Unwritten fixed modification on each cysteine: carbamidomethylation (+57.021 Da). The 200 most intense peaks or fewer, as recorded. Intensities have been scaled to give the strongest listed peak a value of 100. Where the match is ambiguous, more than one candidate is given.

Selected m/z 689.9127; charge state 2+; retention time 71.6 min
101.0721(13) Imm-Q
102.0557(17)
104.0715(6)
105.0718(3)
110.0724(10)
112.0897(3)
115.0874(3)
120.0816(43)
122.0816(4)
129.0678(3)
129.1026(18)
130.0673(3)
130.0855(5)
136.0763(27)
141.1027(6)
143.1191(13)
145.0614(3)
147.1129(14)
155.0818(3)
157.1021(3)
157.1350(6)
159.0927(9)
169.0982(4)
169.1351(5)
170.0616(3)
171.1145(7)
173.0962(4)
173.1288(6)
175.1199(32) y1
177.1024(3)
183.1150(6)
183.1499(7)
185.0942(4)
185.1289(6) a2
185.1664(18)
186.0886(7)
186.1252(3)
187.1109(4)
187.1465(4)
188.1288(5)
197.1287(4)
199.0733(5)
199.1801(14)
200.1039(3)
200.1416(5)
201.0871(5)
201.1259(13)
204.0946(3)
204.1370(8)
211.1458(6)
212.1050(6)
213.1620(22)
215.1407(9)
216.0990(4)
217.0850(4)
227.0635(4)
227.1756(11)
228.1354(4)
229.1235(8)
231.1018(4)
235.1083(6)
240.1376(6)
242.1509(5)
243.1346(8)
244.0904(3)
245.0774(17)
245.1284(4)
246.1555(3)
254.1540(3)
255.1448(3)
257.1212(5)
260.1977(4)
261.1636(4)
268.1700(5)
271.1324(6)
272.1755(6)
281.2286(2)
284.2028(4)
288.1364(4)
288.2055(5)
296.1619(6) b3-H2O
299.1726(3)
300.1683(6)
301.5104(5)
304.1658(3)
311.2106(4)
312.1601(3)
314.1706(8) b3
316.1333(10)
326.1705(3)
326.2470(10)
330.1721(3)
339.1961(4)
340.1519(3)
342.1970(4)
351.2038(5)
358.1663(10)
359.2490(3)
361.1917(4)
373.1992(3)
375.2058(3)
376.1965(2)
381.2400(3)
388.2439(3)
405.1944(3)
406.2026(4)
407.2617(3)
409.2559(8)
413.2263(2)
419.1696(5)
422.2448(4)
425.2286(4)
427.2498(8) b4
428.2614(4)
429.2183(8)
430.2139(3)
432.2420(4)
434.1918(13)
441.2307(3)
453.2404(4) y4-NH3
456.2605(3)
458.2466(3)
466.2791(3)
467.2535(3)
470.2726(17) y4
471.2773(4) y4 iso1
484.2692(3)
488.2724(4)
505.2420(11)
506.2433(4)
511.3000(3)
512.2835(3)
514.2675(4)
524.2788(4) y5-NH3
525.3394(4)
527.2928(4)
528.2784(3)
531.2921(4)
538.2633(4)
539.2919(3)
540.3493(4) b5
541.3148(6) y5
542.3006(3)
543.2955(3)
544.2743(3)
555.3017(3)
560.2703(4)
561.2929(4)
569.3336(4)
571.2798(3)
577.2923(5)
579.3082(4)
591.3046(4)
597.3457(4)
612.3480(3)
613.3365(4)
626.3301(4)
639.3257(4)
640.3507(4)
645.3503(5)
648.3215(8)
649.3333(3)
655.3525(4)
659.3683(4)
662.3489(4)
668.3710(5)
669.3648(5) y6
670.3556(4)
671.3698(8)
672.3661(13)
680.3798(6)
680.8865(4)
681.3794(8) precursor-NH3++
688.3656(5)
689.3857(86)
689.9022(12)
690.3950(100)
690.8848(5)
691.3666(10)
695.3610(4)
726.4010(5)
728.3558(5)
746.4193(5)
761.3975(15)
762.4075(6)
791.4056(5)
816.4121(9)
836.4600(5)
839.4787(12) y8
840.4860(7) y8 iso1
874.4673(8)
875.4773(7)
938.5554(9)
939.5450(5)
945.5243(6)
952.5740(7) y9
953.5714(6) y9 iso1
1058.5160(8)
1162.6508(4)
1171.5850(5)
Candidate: [+27.9949]-LATLLGLQAPPTR
Match confidence: 30%
Also possible: LAT[+27.9949]LLGLQAPPTR 10%

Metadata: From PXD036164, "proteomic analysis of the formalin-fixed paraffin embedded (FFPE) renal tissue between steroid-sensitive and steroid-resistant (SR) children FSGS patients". Species sampled: Homo sapiens. FFPE sections deparaffinized (xylene, ethanol series), lysed/reduced/alkylated at 99°C, trypsin digested, C18 desalted; EASY-nLC 1200 C18 75 min gradient on Q Exactive HF-X, DDA, HCD. Sample details: material: kidney biopsy, formalin-fixed paraffin-embedded; clinical group: focal segmental glomerulosclerosis (children). Enzyme used for proteolysis: trypsin. Peptide fragmentation: HCD.